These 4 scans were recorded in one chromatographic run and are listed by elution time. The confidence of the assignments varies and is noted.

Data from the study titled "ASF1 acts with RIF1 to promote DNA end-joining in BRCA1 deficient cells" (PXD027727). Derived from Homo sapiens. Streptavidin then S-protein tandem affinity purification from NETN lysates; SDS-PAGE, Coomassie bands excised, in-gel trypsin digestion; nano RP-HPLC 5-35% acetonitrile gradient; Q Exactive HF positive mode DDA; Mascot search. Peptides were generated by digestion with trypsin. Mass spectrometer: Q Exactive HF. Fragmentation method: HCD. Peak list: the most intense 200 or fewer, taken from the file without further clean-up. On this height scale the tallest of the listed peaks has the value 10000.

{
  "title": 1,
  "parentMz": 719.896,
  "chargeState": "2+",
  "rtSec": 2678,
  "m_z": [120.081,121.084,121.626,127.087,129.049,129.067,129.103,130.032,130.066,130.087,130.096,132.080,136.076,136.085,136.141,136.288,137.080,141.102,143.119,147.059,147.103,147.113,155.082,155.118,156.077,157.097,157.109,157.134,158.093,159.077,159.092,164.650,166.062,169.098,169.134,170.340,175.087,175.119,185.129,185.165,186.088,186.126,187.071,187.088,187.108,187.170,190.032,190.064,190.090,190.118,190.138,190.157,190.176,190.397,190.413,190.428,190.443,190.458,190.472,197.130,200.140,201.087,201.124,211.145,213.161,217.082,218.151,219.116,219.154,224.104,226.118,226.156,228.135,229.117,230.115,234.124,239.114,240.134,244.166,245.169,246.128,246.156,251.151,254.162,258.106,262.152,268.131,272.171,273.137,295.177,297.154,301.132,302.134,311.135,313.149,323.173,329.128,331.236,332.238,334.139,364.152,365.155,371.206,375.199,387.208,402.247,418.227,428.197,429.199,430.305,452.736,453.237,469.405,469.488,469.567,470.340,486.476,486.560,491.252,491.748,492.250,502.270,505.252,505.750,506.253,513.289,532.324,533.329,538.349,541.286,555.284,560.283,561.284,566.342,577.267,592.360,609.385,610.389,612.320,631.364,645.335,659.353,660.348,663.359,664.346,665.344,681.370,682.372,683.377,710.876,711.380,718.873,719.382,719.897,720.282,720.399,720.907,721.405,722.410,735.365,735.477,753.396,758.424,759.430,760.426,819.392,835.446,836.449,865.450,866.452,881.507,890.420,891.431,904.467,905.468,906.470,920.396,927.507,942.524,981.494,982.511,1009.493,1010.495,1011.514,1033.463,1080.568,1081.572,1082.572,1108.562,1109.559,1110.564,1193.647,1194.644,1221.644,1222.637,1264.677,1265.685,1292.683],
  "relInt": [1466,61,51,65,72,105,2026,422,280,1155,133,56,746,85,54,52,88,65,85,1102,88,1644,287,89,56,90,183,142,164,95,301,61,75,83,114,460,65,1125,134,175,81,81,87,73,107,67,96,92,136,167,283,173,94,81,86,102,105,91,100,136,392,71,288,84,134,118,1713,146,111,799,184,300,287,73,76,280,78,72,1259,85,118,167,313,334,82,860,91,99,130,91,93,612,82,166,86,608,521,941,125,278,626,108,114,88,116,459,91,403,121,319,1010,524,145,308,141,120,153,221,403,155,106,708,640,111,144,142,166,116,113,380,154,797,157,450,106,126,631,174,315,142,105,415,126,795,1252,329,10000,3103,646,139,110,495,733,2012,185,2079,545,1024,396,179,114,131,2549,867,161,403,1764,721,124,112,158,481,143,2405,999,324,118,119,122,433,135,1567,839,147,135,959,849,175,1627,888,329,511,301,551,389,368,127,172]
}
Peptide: RPGAALDPGC[+71.0371]VLAK
Confidence: 90%
Not ruled out: n/a
Interpreted peaks: y_1 +K = 147.113 | y_2 +A = 218.151 | y_3 +L = 331.236 | y_4 +V = 430.305 | y_7 +PGC[+71.0371] = 758.424 | b_2 +RP = 254.162 | b_6 = 566.342 | b_7 +D = 681.370 | b_9 +PG = 835.446 | b_9^2 = 418.227 | b_10 +C[+71.0371] = 1009.493 | b_10^2 = 505.252 | b_11 +V = 1108.562 | b_12 +L = 1221.644 | b_13 +A = 1292.683 | y_1-H2O = 129.103 | y_1-NH3 = 130.087 | y_2-H2O = 200.140 | y_2-NH3 = 201.124 | y_7-NH3^2 = 371.206 | y_13-H2O = 1264.677 | b_7-H2O = 663.359 | b_7-NH3 = 664.346 | a_6 = 538.349 | a_10 = 981.494 | a_11 = 1080.568 | a_12 = 1193.647 | prec^2 = 719.897 | internal PG-CO = 127.087 | internal GA = 129.067 | internal PG = 155.082 | internal AL-CO = 157.134 | internal AL = 185.129 | internal VL-CO = 185.165 | internal VL = 213.161 | internal PGA = 226.118 | internal LD = 229.117 | internal PGAA = 297.154 | internal PGC[+71.0371] = 329.128 | internal C[+71.0371]VL = 387.208 | internal PGC[+71.0371]V = 428.197 | internal PGC[+71.0371]VL = 541.286 | internal PGC[+71.0371]VLA = 612.320 | y_2 13C = 219.154 | y_3 13C = 332.238 | internal PGC[+71.0371]V 13C = 429.199 | b_10^2 13C = 505.750 | b_7-NH3 13C = 665.344 | b_7 13C = 682.372 | b_7 13C2 = 683.377 | prec^2 13C = 720.399 | prec^2 13C2 = 720.907 | y_7 13C = 759.430 | y_7 13C2 = 760.426 | b_9 13C = 836.449 | b_10 13C = 1010.495 | a_11 13C = 1081.572 | a_11 13C2 = 1082.572 | b_11 13C = 1109.559 | b_11 13C2 = 1110.564 | a_12 13C = 1194.644 | y_13-H2O 13C = 1265.685

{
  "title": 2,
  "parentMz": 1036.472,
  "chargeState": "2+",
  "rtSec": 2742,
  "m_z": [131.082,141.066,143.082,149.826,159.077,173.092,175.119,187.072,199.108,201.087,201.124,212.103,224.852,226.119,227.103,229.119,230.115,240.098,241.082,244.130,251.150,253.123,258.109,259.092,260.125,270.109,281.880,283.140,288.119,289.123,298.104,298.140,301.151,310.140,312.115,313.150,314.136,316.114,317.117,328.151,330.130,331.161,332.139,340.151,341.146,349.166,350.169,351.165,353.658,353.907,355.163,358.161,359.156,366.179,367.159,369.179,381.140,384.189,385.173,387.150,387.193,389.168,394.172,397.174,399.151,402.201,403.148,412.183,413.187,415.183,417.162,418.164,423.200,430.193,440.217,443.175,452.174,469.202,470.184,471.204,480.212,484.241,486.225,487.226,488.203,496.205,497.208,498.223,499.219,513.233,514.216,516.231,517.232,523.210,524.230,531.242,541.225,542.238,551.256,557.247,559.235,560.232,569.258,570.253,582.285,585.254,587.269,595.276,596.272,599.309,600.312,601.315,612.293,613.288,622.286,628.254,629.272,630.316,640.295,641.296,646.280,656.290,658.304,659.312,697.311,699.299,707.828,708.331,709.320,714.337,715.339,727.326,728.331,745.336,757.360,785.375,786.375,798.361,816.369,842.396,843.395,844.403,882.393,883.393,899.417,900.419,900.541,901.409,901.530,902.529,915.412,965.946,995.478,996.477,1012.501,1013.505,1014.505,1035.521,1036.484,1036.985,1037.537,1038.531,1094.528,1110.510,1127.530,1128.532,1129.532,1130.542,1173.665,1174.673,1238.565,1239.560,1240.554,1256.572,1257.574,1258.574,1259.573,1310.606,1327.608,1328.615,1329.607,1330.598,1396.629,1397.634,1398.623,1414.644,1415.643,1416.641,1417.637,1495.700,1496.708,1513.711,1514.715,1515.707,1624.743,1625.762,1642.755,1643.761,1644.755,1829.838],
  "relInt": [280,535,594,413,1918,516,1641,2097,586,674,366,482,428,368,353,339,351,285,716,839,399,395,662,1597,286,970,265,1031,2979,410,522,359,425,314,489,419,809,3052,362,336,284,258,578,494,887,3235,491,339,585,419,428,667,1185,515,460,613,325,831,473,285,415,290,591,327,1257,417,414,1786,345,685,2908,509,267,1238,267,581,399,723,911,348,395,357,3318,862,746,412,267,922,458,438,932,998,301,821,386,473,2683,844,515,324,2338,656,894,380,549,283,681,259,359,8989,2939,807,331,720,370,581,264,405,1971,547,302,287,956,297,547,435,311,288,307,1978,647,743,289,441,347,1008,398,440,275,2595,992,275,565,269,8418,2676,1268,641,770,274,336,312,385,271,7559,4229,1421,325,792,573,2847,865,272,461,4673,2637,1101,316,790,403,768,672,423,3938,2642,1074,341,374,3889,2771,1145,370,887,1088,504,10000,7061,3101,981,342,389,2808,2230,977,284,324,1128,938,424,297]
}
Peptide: AATGEEVSAEDLGGADLHC[+71.0371]R
Confidence: 90%
Not ruled out: n/a
Interpreted peaks: y_1 +R = 175.119 | y_2 +C[+71.0371] = 349.166 | y_3 +H = 486.225 | y_4 +L = 599.309 | y_5 +D = 714.337 | y_6 +A = 785.375 | y_7 +G = 842.396 | y_8 +G = 899.417 | y_9 +L = 1012.501 | y_10 +D = 1127.530 | y_11 +E = 1256.572 | y_12 +A = 1327.608 | y_13 +S = 1414.644 | y_13^2 = 707.828 | y_14 +V = 1513.711 | y_14^2 = 757.360 | y_15 +E = 1642.755 | b_2 +AA = 143.082 | b_3 +T = 244.130 | b_4 +G = 301.151 | b_5 +E = 430.193 | b_6 +E = 559.235 | b_7 +V = 658.304 | b_8 +S = 745.336 | b_9 +A = 816.369 | y_2-NH3 = 332.139 | y_3-NH3 = 469.202 | y_4-NH3 = 582.285 | y_5-NH3 = 697.311 | y_8-NH3 = 882.393 | y_9-NH3 = 995.478 | y_10-NH3 = 1110.510 | y_11-H2O = 1238.565 | y_13-H2O = 1396.629 | y_14-H2O = 1495.700 | y_15-H2O = 1624.743 | b_3-H2O = 226.119 | b_4-H2O = 283.140 | b_5-H2O = 412.183 | b_6-H2O = 541.225 | b_7-H2O = 640.295 | b_8-H2O = 727.326 | b_9-H2O = 798.361 | a_5 = 402.201 | a_6 = 531.242 | internal TG-CO = 131.082 | internal TG-H2O = 141.066 | internal TG = 159.077 | internal AT = 173.092 | internal GE = 187.072 | internal AE = 201.087 | internal EV-CO = 201.124 | internal ATG-H2O = 212.103 | internal EV = 229.119 | internal ATG = 230.115 | internal EE-H2O = 241.082 | internal LH = 251.150 | internal EE = 259.092 | internal TGE-H2O = 270.109 | internal TGE = 288.119 | internal GEE-H2O = 298.104 | internal HC[+71.0371] = 312.115 | internal GEE = 316.114 | internal EEV-H2O = 340.151 | internal EEV = 358.161 | internal ATGE = 359.156 | internal DLH = 366.179 | internal SAED = 403.148 | internal GEEV = 415.183 | internal TGEE = 417.162 | internal TGE 13C = 289.123 | internal GEE 13C = 317.117 | y_2 13C = 350.169 | b_5-H2O 13C = 413.187 | internal TGEE 13C = 418.164 | y_3 13C = 487.226 | y_4 13C = 600.312 | y_4 13C2 = 601.315 | b_7-H2O 13C = 641.296 | b_7 13C = 659.312 | y_13^2 13C = 708.331 | y_5 13C = 715.339 | b_8-H2O 13C = 728.331 | y_6 13C = 786.375 | y_7 13C = 843.395 | y_7 13C2 = 844.403 | y_8-NH3 13C = 883.393 | y_8 13C = 900.419 | y_9-NH3 13C = 996.477 | y_9 13C = 1013.505 | y_9 13C2 = 1014.505 | y_10 13C = 1128.532 | y_10 13C2 = 1129.532 | y_10 13C3 = 1130.542 | y_11-H2O 13C = 1239.560 | y_11-H2O 13C2 = 1240.554 | y_11 13C = 1257.574 | y_11 13C2 = 1258.574 | y_11 13C3 = 1259.573 | y_12 13C = 1328.615 | y_12 13C2 = 1329.607 | y_13-H2O 13C = 1397.634 | y_13 13C = 1415.643 | y_13 13C2 = 1416.641 | y_13 13C3 = 1417.637 | y_14-H2O 13C = 1496.708 | y_14 13C = 1514.715 | y_14 13C2 = 1515.707 | y_15 13C = 1643.761 | y_15 13C2 = 1644.755

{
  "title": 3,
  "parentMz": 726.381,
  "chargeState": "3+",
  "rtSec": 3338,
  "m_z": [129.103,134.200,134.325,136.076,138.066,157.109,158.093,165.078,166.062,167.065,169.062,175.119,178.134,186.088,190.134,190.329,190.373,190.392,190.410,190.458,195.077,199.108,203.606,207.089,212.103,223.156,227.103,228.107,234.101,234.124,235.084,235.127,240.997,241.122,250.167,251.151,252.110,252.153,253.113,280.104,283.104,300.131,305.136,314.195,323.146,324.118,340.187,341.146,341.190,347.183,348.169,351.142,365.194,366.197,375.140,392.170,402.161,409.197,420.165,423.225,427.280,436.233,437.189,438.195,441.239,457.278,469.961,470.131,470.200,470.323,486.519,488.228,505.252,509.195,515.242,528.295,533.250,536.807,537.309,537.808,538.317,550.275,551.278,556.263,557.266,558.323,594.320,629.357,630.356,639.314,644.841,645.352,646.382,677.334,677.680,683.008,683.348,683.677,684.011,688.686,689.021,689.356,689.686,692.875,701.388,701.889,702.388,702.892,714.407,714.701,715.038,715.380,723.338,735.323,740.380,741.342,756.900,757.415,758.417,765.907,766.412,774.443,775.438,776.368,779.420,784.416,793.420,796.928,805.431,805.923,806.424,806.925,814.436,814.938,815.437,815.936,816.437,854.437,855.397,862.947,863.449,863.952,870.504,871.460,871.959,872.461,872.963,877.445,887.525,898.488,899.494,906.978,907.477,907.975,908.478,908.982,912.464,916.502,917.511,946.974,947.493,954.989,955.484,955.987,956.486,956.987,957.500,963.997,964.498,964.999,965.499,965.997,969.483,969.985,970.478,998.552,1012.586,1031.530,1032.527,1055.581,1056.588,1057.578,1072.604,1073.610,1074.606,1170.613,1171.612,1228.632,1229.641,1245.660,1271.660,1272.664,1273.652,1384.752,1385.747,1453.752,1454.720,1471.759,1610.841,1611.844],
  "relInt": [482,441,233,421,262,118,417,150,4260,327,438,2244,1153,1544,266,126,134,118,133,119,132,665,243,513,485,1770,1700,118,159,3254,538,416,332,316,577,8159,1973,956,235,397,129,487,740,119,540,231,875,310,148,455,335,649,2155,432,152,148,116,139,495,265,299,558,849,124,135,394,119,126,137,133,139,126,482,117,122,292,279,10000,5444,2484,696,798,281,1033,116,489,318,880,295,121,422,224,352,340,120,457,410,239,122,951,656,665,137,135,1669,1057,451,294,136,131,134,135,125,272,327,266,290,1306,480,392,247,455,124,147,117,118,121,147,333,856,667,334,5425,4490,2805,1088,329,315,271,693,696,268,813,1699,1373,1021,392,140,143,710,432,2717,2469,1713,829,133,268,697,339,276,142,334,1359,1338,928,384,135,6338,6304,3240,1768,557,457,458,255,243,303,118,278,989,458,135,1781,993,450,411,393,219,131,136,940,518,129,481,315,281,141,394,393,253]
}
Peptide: IHNANPELTDGQIQAMLRR
Confidence: 99%
Not ruled out: n/a
Order not fixed by the main ion series: G11-Q12, A15-R18
Interpreted peaks: y_1 +R = 175.119 | y_5 = 646.382 | y_6 +Q = 774.443 | y_7 +I = 887.525 | y_9 +GQ = 1072.604 | y_9^2 = 536.807 | y_10^2 +D = 594.320 | y_11^2 +T = 644.841 | y_12^2 +L = 701.388 | y_13^2 +E = 765.907 | y_14^2 +P = 814.436 | y_15^2 +N = 871.460 | y_16^2 +A = 906.978 | y_17^2 +N = 963.997 | y_18^2 +H = 1032.527 | y_18^3 = 688.686 | b_2 +IH = 251.151 | b_3 +N = 365.194 | b_4 +A = 436.233 | b_5 +N = 550.275 | b_7 +PE = 776.368 | y_1-H2O = 157.109 | y_1-NH3 = 158.093 | y_2-NH3 = 314.195 | y_3-NH3 = 427.280 | y_4-NH3 = 558.323 | y_5-NH3 = 629.357 | y_6-NH3 = 757.415 | y_7-NH3 = 870.504 | y_8-NH3 = 998.552 | y_9-NH3 = 1055.581 | y_9-NH3^2 = 528.295 | y_10-NH3 = 1170.613 | y_11-NH3 = 1271.660 | y_12-NH3 = 1384.752 | y_12-NH3^2 = 692.875 | y_13-H2O^2 = 756.900 | y_14-NH3 = 1610.841 | y_14-H2O^2 = 805.431 | y_14-NH3^2 = 805.923 | y_15-NH3^2 = 862.947 | y_17-H2O^2 = 954.989 | y_17-NH3^2 = 955.484 | b_3-H2O = 347.183 | b_3-NH3 = 348.169 | b_5-NH3 = 533.250 | a_2 = 223.156 | internal NA = 186.088 | internal PE-CO = 199.108 | internal NP = 212.103 | internal PE = 227.103 | internal HN = 252.110 | internal NAN = 300.131 | internal HNA = 323.146 | internal PEL = 340.187 | internal NPE = 341.146 | internal TDGQ = 402.161 | internal HNAN = 437.189 | internal PELT = 441.239 | internal PELTD = 556.263 | internal PE 13C = 228.107 | b_2 13C = 252.153 | internal HN 13C = 253.113 | internal PEL 13C = 341.190 | b_3 13C = 366.197 | internal HNAN 13C = 438.195 | y_9^2 13C = 537.309 | y_9^2 13C2 = 537.808 | b_5 13C = 551.278 | internal PELTD 13C = 557.266 | y_5-NH3 13C = 630.356 | y_18^3 13C = 689.021 | y_18^3 13C2 = 689.356 | y_18^3 13C3 = 689.686 | y_12^2 13C = 701.889 | y_12^2 13C2 = 702.388 | y_12^2 13C3 = 702.892 | y_6-NH3 13C = 758.417 | y_13^2 13C = 766.412 | y_14-NH3^2 13C = 806.424 | y_14-NH3^2 13C2 = 806.925 | y_14^2 13C = 814.938 | y_14^2 13C2 = 815.437 | y_14^2 13C3 = 815.936 | y_15-NH3^2 13C = 863.449 | y_15-NH3^2 13C2 = 863.952 | y_15^2 13C = 871.959 | y_15^2 13C2 = 872.461 | y_15^2 13C3 = 872.963 | y_16^2 13C = 907.477 | y_16^2 13C2 = 907.975 | y_16^2 13C3 = 908.478 | y_17-NH3^2 13C = 955.987 | y_17-NH3^2 13C2 = 956.486 | y_17-NH3^2 13C3 = 956.987 | y_17^2 13C = 964.498 | y_17^2 13C2 = 964.999 | y_17^2 13C3 = 965.499 | y_9-NH3 13C = 1056.588 | y_9 13C = 1073.610 | y_9 13C2 = 1074.606 | y_10-NH3 13C = 1171.612 | y_11-NH3 13C = 1272.664 | y_12-NH3 13C = 1385.747 | y_14-NH3 13C = 1611.844

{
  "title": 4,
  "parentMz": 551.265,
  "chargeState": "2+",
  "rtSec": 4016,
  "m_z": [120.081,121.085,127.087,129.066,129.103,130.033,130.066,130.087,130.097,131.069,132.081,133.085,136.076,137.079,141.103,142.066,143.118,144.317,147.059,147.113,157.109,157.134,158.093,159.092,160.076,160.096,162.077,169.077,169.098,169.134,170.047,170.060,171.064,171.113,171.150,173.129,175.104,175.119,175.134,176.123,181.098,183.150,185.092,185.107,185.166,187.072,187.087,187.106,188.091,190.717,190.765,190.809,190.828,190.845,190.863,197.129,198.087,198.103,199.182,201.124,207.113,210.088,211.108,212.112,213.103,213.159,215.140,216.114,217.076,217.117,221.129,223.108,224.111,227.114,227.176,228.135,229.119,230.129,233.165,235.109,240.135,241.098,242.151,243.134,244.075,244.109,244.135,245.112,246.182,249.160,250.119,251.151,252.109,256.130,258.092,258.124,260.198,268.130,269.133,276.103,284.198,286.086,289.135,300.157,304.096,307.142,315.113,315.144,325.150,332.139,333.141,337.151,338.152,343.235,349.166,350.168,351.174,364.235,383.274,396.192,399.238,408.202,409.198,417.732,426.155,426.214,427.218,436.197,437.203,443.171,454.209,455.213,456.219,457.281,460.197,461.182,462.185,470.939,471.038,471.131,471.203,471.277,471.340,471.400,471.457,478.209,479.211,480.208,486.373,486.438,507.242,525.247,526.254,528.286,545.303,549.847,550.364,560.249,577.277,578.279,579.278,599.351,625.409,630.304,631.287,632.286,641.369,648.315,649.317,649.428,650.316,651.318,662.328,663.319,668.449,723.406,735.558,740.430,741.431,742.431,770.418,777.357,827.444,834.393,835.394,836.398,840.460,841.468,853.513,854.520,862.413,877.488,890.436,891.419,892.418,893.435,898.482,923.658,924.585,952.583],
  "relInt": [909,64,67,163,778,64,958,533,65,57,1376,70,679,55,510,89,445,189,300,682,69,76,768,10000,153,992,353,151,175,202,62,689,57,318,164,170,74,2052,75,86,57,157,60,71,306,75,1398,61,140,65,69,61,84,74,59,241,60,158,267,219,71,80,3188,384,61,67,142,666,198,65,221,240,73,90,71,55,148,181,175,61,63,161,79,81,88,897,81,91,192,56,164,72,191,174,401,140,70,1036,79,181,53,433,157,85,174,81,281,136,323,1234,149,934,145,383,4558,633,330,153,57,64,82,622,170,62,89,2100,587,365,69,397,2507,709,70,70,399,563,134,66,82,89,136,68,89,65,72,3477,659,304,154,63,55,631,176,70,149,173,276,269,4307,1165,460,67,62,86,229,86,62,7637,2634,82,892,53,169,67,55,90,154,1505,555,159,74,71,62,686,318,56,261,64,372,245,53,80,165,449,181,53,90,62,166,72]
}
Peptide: not identified